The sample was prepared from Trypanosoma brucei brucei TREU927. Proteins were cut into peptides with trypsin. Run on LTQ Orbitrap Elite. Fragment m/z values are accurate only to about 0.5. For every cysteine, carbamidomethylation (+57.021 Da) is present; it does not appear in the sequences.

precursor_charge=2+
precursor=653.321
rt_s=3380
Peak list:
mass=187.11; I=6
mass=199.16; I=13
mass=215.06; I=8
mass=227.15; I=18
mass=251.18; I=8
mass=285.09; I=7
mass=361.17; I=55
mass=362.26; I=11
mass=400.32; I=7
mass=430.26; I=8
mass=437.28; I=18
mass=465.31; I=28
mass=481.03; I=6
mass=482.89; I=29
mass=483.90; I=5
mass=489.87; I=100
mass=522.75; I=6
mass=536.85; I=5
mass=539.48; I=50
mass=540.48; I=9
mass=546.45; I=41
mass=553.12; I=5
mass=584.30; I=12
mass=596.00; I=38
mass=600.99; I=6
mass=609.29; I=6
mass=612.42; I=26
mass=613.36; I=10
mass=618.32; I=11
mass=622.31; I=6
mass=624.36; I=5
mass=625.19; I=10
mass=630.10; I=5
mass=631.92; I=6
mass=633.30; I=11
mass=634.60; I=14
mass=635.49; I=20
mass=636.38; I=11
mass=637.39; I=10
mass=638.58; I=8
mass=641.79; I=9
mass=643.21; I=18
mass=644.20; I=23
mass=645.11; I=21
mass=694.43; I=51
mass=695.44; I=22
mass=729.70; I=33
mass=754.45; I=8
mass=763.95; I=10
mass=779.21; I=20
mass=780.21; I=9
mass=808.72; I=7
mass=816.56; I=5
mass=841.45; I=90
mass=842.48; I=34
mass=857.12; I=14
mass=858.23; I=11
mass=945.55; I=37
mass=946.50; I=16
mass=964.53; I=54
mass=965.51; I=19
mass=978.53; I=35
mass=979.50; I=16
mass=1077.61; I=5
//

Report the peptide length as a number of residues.
Peptide length = 10 residues.

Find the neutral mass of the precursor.
(m/z − 1.00728) × 2 = 1304.627 Da.

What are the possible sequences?
DVLHFGFEWR
Certainty: 99%
Close rivals: n/a

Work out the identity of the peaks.
489.87: y7(2+), 841.45: y6, 361.17: y2, 694.43: y5, 546.45: y8(2+), 596.00: y9(2+), 945.55: b8, 978.53: y7, 842.48: y6+i, 465.31: b4, 612.42: b5, 644.20: prec-H2O(2+), 695.44: y5+i, 437.28: a4, 979.50: y7+i, 946.50: b8+i, 362.26: y2+i, 637.39: y4, 613.36: b5+i, 215.06: b2, 187.11: a2, 816.56: b7

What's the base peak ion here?
It is y7(2+) at m/z 489.87: the last 7 residues (HFGFEWR), charge 2+.